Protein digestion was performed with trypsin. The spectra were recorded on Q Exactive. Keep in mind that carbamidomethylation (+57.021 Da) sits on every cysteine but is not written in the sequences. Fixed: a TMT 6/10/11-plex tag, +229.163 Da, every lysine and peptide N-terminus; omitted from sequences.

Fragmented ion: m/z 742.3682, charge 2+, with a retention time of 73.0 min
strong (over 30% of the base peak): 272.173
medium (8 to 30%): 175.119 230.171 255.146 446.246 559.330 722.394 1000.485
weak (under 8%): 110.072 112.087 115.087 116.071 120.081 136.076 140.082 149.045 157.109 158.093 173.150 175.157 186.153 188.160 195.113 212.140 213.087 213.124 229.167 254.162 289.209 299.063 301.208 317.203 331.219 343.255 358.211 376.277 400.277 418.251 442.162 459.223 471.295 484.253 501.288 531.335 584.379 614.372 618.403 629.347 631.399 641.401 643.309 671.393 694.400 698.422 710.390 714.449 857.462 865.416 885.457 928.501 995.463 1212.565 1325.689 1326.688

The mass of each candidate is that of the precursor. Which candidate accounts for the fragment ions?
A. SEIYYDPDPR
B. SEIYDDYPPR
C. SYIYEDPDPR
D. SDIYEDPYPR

Choice A (SEIYYDPDPR). Count of matched b and y ions: 10 for A, 7 for B, 7 for C and 4 for D.

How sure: 99%
Peaks accounted for: 175.119 = y1 +R, 272.173 = y2 +P, 484.253 = y4 +PD, 317.203 = b1 +S, 446.246 = b2 +E, 559.330 = b3 +I, 722.394 = b4 +Y, 885.457 = b5 +Y, 1000.485 = b6 +D, 1212.565 = b8 +PD, 157.109 = y1-H2O, 158.093 = y1-NH3, 254.162 = y2-H2O, 255.146 = y2-NH3, 289.209 = a1, 418.251 = a2, 531.335 = a3, 694.400 = a4, 857.462 = a5, 213.087 = internal DP, 442.162 = internal YYD, 112.087 = imm(R-NH3), 136.076 = imm(Y), 230.171 = cleaved tag